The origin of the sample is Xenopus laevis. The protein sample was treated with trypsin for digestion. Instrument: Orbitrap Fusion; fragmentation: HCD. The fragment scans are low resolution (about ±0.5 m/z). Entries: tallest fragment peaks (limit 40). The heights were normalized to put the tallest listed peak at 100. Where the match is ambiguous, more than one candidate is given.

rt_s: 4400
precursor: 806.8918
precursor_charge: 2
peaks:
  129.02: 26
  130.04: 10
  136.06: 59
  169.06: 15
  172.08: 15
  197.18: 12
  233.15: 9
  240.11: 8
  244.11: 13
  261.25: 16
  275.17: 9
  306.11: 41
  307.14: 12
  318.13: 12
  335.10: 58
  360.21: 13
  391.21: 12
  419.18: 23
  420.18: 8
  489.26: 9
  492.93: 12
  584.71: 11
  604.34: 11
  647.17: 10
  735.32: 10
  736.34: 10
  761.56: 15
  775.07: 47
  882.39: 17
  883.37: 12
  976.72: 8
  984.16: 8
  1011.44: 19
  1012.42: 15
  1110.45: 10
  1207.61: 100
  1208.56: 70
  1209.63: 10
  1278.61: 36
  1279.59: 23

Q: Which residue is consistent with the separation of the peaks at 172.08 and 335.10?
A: A residue mass of 163.06, that of tyrosine (Y), matches the observed gap of 163.02.

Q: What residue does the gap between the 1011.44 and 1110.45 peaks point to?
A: The gap amounts to 99.01; the matching residue is valine (V) at residue mass 99.07.

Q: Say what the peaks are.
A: 136.06 [Imm-Y] | 172.08 [b2+] | 318.13 [b3-NH3+] | 335.10 [b3+] | 360.21 [y3+] | 489.26 [y4+] | 604.34 [y10++] | 735.32 [y6+] | 882.39 [y7+] | 883.37 [y7+ iso1] | 1011.44 [y8+] | 1012.42 [y8+ iso1] | 1110.45 [y9+] | 1207.61 [y10+] | 1208.56 [y10+ iso1] | 1278.61 [y11+] | 1279.59 [y11+ iso1]

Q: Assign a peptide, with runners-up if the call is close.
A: NGYAPVEFFVEGQR (99%)

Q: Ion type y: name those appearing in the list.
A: y3, y4, y6, y7, y8, y9, y10 and y11.

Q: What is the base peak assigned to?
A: m/z 1207.61 is assigned as y10+, that is, the last 10 residues (PVEFFVEGQR), charge 1+.